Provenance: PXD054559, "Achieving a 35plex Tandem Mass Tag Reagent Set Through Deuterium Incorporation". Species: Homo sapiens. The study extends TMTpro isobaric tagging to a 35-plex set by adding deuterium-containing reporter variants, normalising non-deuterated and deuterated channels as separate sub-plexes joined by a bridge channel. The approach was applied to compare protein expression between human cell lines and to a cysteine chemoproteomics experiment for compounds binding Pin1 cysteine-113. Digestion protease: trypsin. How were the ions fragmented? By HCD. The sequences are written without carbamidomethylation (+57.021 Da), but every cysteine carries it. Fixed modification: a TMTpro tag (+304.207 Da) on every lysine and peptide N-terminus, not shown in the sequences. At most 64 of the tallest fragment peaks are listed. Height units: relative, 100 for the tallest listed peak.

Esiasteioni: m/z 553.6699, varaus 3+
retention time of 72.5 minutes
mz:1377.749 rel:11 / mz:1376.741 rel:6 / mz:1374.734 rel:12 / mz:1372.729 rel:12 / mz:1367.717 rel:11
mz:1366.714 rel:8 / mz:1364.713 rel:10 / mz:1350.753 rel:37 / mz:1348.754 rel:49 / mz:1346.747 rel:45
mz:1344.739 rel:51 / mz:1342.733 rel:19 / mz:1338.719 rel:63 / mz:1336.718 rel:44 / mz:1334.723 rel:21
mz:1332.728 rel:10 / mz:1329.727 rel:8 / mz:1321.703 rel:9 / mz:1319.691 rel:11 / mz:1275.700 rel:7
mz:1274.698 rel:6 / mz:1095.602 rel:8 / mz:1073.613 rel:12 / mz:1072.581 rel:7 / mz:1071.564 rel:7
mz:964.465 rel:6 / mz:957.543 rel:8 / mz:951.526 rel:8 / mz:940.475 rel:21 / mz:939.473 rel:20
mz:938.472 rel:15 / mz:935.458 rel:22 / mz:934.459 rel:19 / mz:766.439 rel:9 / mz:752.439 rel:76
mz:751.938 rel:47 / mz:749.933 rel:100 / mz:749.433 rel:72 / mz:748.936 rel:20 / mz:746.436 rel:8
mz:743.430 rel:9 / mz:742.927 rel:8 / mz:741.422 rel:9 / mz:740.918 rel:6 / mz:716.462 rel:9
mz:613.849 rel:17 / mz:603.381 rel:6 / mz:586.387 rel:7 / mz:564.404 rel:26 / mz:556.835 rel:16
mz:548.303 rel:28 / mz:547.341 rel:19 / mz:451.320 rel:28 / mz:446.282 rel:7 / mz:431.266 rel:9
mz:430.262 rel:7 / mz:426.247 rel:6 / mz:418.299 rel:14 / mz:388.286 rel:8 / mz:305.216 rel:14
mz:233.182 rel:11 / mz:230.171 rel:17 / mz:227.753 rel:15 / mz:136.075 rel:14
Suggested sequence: LEAQLVDLK plus a sodium ion in place of a proton (+21.982 Da), site not determined 40%; else none of these 60%
Measured neutral mass: 1657.988 Da
What each peak is: 451.320 -> y1 | 564.404 -> y2 | 547.341 -> b2 | 556.835 -> y7^2 | 305.216 -> cleaved tag | 418.299 -> b1 | 1095.602 -> b7 | 746.436 -> b4